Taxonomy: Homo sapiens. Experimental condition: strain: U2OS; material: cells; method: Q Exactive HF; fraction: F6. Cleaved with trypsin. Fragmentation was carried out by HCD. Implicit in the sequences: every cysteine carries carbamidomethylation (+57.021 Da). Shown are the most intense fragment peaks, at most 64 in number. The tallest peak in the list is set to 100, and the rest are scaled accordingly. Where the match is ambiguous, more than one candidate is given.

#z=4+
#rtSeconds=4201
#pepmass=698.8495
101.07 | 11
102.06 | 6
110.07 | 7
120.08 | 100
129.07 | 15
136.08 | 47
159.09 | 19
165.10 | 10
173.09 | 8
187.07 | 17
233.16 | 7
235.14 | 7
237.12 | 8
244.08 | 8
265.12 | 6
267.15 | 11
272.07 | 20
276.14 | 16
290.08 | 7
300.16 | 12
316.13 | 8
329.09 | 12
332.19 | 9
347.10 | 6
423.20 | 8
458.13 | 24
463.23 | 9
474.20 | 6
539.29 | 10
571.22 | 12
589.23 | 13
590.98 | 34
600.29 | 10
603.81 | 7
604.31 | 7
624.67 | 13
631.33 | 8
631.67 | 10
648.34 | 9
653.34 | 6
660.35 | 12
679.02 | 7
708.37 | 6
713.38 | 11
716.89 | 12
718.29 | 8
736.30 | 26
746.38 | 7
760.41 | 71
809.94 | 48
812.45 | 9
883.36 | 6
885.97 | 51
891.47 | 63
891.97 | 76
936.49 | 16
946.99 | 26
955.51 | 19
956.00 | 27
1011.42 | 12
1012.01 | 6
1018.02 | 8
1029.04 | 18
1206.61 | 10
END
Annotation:
| m/z | ion |
|---|---|
| 332.19 | y3 |
| 463.23 | y4 |
| 600.29 | y5 |
| 713.38 | y6 |
| 812.45 | y7 |
| 539.29 | y9^2 |
| 1206.61 | y10 |
| 603.81 | y10^2 |
| 660.35 | y11^2 |
| 716.89 | y12^2 |
| 760.41 | y13^2 |
| 809.94 | y14^2 |
| 891.47 | y15^2 |
| 955.51 | y16^2 |
| 1029.04 | y17^2 |
| 290.08 | b2 |
| 347.10 | b3 |
| 589.23 | b5 |
| 736.30 | b6 |
| 883.36 | b7 |
| 1011.42 | b8 |
| 708.37 | y12-NH3^2 |
| 946.99 | y16-NH3^2 |
| 272.07 | b2-H2O |
| 329.09 | b3-H2O |
| 458.13 | b4-H2O |
| 571.22 | b5-H2O |
| 718.29 | b6-H2O |
| 102.06 | a1 |
| 187.07 | internal GE |
| 276.14 | internal FQ |
| 300.16 | internal GEI |
| 423.20 | internal FFQ |
| 101.07 | Q immonium |
| 110.07 | H immonium |
| 120.08 | F immonium |
| 136.08 | Y immonium |
| 604.31 | y10^2 iso1 |
| 891.97 | y15^2 iso1 |
| 956.00 | y16^2 iso1 |
Rank 1: ECGEIFFQYVSLIEHQVLHMGQK
Confidence: 0.99
Close rivals: n/a
PTMs: only the fixed ones
Chemical formula: C126H190N32O36S2
Theoretical neutral mass: 2791.3462 Da
Explained intensity: 74%
From protein: Zinc finger protein with KRAB and SCAN domains 5 (ZKSCAN5, Q9Y2L8)
Neutral mass: 2791.369 Da
Order not shown by the fragments: E1-C2, E4-I5, H15-Q16, G21-K23